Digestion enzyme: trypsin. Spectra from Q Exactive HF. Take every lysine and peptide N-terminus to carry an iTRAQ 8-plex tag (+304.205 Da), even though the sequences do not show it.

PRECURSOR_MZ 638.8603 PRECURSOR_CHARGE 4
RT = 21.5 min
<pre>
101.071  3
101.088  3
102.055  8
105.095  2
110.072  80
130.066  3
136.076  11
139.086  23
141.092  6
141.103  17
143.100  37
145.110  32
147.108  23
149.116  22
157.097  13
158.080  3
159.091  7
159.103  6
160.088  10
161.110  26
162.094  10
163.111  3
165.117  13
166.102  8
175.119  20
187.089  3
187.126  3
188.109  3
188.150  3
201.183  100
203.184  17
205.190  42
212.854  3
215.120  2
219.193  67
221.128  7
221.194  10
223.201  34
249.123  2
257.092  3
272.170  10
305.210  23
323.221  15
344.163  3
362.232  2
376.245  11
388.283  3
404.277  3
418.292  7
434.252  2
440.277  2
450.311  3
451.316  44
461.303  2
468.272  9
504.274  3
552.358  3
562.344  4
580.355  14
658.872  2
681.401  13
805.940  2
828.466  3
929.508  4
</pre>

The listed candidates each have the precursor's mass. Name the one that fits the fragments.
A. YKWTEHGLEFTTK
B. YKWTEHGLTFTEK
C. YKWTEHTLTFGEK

YKWTEHGLTFTEK, choice B. Matched fragment ions of the b and y series: 6 for A, 8 for B and 4 for C.

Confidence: confident
Marked peaks:
* 110.072 = Imm-H
* 451.316 = y1
* 305.210 = whole tag
* 580.355 = y2
* 681.401 = y3
* 136.076 = Imm-Y
* 468.272 = b1
* 102.055 = Imm-E
* 159.091 = Imm-W
* 929.508 = y5
* 562.344 = y2-H2O
* 828.466 = y4
* 504.274 = b7^3+
* 440.277 = a1
* 658.872 = b5^2+